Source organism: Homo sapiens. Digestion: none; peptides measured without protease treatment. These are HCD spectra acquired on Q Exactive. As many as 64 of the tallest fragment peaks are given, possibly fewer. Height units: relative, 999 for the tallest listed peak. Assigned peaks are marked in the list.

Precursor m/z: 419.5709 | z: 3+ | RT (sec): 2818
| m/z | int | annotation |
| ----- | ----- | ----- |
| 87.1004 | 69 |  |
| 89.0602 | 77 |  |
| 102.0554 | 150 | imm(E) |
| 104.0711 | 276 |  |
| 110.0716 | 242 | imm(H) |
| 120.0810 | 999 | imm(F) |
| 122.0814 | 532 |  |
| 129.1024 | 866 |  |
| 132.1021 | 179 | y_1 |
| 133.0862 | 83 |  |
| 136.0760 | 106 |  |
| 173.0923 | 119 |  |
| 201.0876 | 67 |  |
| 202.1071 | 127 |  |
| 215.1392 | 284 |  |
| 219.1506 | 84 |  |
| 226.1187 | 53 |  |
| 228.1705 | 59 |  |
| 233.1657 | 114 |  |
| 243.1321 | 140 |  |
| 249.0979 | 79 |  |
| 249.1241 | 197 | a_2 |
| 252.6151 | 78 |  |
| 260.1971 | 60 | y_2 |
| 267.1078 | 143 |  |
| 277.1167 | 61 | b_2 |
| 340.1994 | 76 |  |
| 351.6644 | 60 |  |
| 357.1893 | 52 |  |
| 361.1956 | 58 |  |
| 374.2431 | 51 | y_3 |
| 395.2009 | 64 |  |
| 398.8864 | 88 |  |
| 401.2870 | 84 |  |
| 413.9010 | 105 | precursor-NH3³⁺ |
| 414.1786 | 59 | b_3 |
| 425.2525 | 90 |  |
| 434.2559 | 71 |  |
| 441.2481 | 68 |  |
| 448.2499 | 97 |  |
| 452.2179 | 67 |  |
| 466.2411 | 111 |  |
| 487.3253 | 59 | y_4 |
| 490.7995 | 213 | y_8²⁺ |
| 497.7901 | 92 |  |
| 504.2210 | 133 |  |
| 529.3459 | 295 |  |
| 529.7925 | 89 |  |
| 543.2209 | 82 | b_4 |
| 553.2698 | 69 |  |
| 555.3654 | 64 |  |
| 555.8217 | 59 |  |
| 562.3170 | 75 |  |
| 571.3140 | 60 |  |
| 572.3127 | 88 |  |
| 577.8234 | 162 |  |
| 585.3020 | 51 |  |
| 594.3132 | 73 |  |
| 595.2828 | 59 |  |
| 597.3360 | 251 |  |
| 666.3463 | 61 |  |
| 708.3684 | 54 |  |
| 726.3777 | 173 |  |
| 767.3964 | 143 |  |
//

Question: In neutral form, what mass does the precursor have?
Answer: The calculation (m/z − 1.00728) × 3 returns 1255.691 Da.

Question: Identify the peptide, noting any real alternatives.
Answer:
* FEHEVKLNKL (near certain, 99%)
Apparently also in the isolation window: AERM[+15.9949]PEQIRL (3+, m/z 420.22): b_2 201.0876, b_3 357.1893, y_3 401.2870, b_4 504.2210, y_4 529.3459